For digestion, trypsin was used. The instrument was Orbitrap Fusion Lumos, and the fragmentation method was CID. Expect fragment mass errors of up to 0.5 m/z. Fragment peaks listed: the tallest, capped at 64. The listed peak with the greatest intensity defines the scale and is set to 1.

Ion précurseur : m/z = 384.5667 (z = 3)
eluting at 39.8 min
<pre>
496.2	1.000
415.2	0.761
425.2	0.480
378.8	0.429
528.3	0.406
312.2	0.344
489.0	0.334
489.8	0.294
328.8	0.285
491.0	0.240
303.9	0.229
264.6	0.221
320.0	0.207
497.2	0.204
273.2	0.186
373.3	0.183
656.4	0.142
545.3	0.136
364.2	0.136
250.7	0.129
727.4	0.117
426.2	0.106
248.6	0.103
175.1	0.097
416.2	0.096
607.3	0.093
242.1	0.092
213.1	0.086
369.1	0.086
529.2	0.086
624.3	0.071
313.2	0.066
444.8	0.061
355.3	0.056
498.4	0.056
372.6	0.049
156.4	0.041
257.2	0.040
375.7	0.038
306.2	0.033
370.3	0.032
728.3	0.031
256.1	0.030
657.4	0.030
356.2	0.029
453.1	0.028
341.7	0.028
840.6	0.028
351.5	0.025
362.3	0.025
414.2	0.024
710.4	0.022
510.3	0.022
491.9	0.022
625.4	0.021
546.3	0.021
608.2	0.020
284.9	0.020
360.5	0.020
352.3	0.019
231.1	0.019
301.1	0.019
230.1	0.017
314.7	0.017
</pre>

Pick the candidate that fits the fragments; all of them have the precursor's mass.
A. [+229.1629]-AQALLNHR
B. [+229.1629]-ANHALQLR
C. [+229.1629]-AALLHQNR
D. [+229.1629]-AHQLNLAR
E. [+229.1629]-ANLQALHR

Which one? E, [+229.1629]-ANLQALHR.

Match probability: 0.99
Interpreted peaks: 175.1 y1 | 213.1 y3++ | 248.6 y4++ | 264.6 b3++ | 273.2 a1 | 312.2 y2 | 328.8 b4++ | 364.2 b5++ | 369.1 y6++ | 378.8 prec-H2O+++ | 415.2 b2 | 416.2 b2 isotope | 425.2 y3 | 489.0 b7++ | 496.2 y4 | 497.2 y4 isotope | 510.3 b3-H2O | 528.3 b3 | 529.2 b3 isotope | 624.3 y5 | 625.4 y5 isotope | 656.4 b4 | 657.4 b4 isotope | 710.4 b5-NH3 | 727.4 b5 | 728.3 b5 isotope | 840.6 b6